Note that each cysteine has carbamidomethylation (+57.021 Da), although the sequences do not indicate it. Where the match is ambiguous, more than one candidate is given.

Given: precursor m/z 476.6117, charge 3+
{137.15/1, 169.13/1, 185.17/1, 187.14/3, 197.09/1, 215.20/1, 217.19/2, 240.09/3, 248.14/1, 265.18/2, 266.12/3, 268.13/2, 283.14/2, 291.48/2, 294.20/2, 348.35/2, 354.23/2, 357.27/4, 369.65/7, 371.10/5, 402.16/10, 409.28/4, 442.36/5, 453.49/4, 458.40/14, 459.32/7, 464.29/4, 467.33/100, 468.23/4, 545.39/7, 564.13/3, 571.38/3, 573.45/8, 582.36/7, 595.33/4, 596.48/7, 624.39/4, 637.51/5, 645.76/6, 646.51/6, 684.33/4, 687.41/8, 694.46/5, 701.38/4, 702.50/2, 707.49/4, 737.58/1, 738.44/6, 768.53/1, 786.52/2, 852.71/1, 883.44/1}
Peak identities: y2 283.14; y5 687.41; y7(2+) 442.36; b3 409.28; b4 545.39; b9(2+) 573.45; b10(2+) 637.51; b5-H2O 624.39
Putative peptide: R[Label:13C(6)15N(4)]IEK[Label:13C(6)15N(2)]PVFQEQK[Label:13C(6)15N(2)] (prob. 40%); alternatively R[Label:13C(6)15N(4)]LEK[Label:13C(6)15N(2)]PVFQEQK[Label:13C(6)15N(2)] (prob. 40%)
The sequence fits with Ile and with Leu.
Precursor neutral mass: 1426.813 Da

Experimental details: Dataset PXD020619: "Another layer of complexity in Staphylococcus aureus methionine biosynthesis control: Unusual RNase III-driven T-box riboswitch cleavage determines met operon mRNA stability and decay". Taxon: Staphylococcus aureus subsp. aureus str. Newman. Recorded for this sample: strain: Newman; material: cells; medium: chemically defined medium without methionine; treatment: methionine addition after methionine deprivation; dose: 10 mM methionine. Cleavage enzyme: trypsin. MS2 resolution: low (0.5 m/z tolerance).